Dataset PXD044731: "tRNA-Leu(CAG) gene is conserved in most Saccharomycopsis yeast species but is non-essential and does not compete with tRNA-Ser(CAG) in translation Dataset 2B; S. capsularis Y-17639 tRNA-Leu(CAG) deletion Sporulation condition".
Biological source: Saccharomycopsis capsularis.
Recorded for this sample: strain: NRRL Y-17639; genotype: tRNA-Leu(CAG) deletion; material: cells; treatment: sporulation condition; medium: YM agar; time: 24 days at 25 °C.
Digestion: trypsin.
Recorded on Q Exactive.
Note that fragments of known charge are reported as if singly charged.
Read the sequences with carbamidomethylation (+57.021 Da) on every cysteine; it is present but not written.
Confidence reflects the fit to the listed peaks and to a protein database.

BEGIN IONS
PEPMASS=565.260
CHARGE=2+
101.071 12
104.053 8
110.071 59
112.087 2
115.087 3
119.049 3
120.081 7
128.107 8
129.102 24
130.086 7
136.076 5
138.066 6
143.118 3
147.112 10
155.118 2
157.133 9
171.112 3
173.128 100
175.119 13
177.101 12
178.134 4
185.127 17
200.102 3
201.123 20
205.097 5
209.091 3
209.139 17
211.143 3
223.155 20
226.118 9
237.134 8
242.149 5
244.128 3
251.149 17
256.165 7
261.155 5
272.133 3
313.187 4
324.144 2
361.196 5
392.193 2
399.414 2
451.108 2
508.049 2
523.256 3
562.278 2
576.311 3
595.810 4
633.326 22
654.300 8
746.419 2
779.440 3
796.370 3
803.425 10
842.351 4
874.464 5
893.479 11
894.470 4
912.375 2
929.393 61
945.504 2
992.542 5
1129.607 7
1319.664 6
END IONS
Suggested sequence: TVSGMMNYAR
Conf.: 0.99
PTMs: none | Elemental formula: C46H76N14O15S2 | Calculated mass: 1128.5056 Da | Intensity explained: 38% | Bond coverage: 5 of 9 | Precursor neutral mass: 1128.505 Da
Ions assigned: 173.128 is a2, 929.393 is y8, 201.123 is b2, 175.119 is y1, 226.118 is internal VSG-H2O, 654.300 is y5, 104.053 is M immonium, 136.076 is Y immonium, 842.351 is y7, 244.128 is internal VSG, 523.256 is y4, 912.375 is y8-NH3, 112.087 is R-NH3 immonium, 392.193 is y3-NH3